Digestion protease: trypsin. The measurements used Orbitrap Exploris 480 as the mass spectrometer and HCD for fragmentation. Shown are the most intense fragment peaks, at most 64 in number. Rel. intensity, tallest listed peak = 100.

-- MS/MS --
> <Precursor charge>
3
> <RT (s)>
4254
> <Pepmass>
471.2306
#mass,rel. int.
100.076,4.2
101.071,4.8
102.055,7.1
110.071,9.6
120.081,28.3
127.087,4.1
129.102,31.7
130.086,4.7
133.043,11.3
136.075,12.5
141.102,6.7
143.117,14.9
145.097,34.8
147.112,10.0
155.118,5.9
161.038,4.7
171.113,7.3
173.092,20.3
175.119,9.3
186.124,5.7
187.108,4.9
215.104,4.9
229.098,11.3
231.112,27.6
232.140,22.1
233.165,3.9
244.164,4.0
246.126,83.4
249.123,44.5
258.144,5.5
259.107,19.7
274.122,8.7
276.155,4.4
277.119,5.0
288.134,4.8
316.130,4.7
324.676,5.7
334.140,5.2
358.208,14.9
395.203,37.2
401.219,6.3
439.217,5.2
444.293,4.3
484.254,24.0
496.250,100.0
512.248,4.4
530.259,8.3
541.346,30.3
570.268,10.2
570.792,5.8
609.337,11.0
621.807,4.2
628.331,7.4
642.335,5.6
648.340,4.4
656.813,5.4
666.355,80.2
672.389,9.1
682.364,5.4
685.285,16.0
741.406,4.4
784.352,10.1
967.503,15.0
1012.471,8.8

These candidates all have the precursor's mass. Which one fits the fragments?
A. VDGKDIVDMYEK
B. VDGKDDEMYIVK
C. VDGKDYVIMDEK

A

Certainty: 0.99
Peak labels: 102.055: imm(E), 129.102: y1-H2O, 130.086: y1-NH3, 136.075: imm(Y), 147.112: y1, 187.108: a2, 215.104: b2, 249.123: b5-H2O(2+), 258.144: y2-H2O, 276.155: y2, 277.119: y4-NH3(2+), 334.140: y5-H2O(2+), 439.217: y3, 570.268: y4, 570.792: y9(2+), 628.331: b6, 656.813: y11(2+), 685.285: y5, 784.352: y6, 1012.471: y8
Probably mixed in: EFGLTYGR (2+), giving 175.119: y1, 232.140: y2, 395.203: y3, 496.250: y4, 609.337: y5, 666.355: y6